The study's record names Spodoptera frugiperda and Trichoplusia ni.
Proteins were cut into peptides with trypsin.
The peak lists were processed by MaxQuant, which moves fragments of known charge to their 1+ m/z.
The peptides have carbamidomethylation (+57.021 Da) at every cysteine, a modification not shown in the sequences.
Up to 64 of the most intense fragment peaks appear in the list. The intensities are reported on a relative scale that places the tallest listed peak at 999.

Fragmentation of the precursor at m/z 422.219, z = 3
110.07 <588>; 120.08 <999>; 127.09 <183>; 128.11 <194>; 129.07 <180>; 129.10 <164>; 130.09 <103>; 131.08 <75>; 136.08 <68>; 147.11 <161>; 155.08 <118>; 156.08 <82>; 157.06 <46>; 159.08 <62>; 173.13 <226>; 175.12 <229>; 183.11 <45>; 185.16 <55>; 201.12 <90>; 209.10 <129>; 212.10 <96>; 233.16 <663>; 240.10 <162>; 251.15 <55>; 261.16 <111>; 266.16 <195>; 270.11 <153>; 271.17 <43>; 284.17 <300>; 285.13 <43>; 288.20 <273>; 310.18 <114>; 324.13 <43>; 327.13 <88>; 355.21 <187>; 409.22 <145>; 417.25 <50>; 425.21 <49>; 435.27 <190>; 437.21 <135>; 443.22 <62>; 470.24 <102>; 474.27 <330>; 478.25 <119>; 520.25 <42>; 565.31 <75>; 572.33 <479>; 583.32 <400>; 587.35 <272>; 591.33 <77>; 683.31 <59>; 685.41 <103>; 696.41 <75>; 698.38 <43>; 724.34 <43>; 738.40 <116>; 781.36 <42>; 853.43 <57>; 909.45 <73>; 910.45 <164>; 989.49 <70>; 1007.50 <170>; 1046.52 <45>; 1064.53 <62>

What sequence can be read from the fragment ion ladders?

Precursor m/z = 422.219, charge = 3+, neutral mass = 1263.635 Da.

y series read C-terminus first; origin at water plus a proton (19.018):
y1 147.11: +128.09 = K
y2 284.17: +137.06 = H
y4 478.25: +194.08 = a gap consistent with G + H
y5 591.33: +113.08 = L/I
y6 738.40: +147.07 = F
y7 853.43: +115.03 = D
y8 910.45: +57.02 = G
y9 1007.50: +97.05 = P
y10 1064.53: +57.03 = G
Last y ion to MH+: 200.11 = a gap consistent with L/I + S, or T + V

Reading, N- to C-terminus: (200.11 Da)GPGDFL(194.08 Da)HK (unresolved stretches are given as masses). I and L are not distinguished.

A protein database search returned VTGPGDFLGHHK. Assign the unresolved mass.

The gap of 200.11 is VT, calculated 200.116.
The gap of 194.08 is GH, calculated 194.080.
Its calculated mass is 1263.636 Da, and the precursor gives 1263.635.

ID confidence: high, 99%
Assigned peaks:
y1 147.11
y2 284.17
y4 478.25
y5 591.33
y6 738.40
y7 853.43
y8 910.45
y9 1007.50
y10 1064.53
b2 201.12
y1-H2O 129.10
y1-NH3 130.09
y2-H2O 266.16
y9-H2O 989.49
y10-H2O 1046.52
b2-H2O 183.11
a2 173.13
internal GPG 212.10
internal PGD 270.11
internal GPGD 327.13
immonium H 110.07
immonium F 120.08